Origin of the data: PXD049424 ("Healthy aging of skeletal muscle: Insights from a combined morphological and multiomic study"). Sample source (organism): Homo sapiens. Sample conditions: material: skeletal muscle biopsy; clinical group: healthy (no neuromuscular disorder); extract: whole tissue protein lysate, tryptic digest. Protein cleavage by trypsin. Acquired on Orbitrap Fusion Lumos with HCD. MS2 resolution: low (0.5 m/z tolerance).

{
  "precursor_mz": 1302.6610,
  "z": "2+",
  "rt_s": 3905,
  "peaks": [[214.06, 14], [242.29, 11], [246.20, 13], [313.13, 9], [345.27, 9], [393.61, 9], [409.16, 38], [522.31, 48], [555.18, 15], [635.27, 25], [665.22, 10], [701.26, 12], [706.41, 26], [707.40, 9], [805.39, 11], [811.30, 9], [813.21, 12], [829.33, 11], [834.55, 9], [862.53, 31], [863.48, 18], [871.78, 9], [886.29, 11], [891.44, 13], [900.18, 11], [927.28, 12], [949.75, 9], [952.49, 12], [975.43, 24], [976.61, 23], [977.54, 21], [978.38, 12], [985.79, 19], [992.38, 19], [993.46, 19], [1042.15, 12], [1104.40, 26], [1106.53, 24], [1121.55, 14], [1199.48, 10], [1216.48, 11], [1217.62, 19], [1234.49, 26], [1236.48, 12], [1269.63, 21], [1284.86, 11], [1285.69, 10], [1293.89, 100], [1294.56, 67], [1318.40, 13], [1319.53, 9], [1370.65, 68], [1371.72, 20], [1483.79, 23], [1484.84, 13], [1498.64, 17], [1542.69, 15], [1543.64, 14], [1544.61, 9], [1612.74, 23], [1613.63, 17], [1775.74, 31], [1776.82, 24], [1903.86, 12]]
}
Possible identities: {"QLENSEKYEITYEDGVAILYVK": 0.99}
Modified residues: none
Elemental formula: C118H182N26O40
Calculated mass: 2603.3007 Da
Precursor mass error: +2.6 ppm
Matched intensity: 76%
Bond coverage: 14 of 21
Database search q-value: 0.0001
Protein's organism: Homo sapiens
Measured neutral mass: 2603.307 Da
Marked peaks: {"y2+": 246.20, "y3+": 409.16, "y4+": 522.31, "y6+": 706.41, "y7+": 805.39, "y8+": 862.53, "y9+": 977.54, "y10+": 1106.53, "y11+": 1269.63, "y12+": 1370.65, "y13+": 1483.79, "y14+": 1612.74, "y15+": 1775.74, "y16+": 1903.86, "y16++": 952.49, "b6+": 701.26, "b7+": 829.33, "b8+": 992.38, "b9+": 1121.55, "b10+": 1234.49, "b12+": 1498.64, "b14++": 871.78, "b18++": 1042.15, "b5-NH3+": 555.18, "b7-H2O+": 811.30, "b8-NH3+": 975.43, "b9-NH3+": 1104.40, "b10-H2O+": 1216.48, "b10-NH3+": 1217.62, "a2+": 214.06, "y5+ or y11++": 635.27, "p-H2O++": 1293.89, "p-NH3++": 1294.56, "y6+ iso1": 707.40, "y8+ iso1": 863.48, "y9+ iso1": 978.38, "y12+ iso1": 1371.72, "y13+ iso1": 1484.84, "y14+ iso1": 1613.63, "y15+ iso1": 1776.82}